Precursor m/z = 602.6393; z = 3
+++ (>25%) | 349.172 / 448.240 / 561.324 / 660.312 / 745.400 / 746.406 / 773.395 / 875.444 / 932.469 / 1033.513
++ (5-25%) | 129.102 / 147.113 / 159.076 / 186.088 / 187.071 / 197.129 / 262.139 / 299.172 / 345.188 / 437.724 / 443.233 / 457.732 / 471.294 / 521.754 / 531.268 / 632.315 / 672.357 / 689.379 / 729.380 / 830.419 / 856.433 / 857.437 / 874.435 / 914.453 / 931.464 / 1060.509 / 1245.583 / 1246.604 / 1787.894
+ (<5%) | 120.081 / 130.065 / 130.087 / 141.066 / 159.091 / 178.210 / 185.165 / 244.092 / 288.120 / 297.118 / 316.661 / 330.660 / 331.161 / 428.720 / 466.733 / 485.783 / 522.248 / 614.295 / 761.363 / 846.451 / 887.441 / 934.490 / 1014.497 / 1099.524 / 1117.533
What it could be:
- STRWELTGEGQLVSDK, probability 99%
Modified residues: none; Elemental formula: C77H124N22O28; Monoisotopic mass: 1804.8955 Da; Bond coverage: 13 of 15; From protein: phenylalanine--tRNA ligase (LOC113496381, A0A7E5VSX5); Location: 53-68; Neutral mass: 1804.896 Da; Order not fixed by the main ion series: S1-R3
Fragment matches:
mz,ion
147.113,y1
262.139,y2
349.172,y3
448.240,y4
561.324,y5
689.379,y6
746.406,y7
875.444,y8
932.469,y9
466.733,y9++
1033.513,y10
345.188,b3
531.268,b4
660.312,b5
330.660,b5++
773.395,b6
874.435,b7
437.724,b7++
931.464,b8
1060.509,b9
1117.533,b10
1245.583,b11
729.380,b13++
129.102,y1-H2O
130.087,y1-NH3
331.161,y3-H2O
672.357,y6-NH3
857.437,y8-H2O
457.732,y9-H2O++
856.433,b7-H2O
428.720,b7-H2O++
521.754,b9-H2O++
522.248,b9-NH3++
1099.524,b10-H2O
614.295,b11-H2O++
632.315,a5
745.400,a6
846.451,a7
141.066,int. TG-H2O
159.076,int. TG
186.088,int. GQ
187.071,int. GE
244.092,int. GEG
288.120,int. TGE
299.172,int. GQL
159.091,W immonium

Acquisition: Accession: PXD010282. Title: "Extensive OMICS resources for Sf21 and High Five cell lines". Organisms in this study: Spodoptera frugiperda and Trichoplusia ni. Sample conditions: strain: High Five; material: cells; extract: tryptic peptides, high pH reversed-phase prefractionated; method: MaxQuant Andromeda peak list, HCD FTMS. The proteins underwent trypsin digestion. Fragment m/z values are singly charged equivalents where a charge could be assigned, and as recorded otherwise.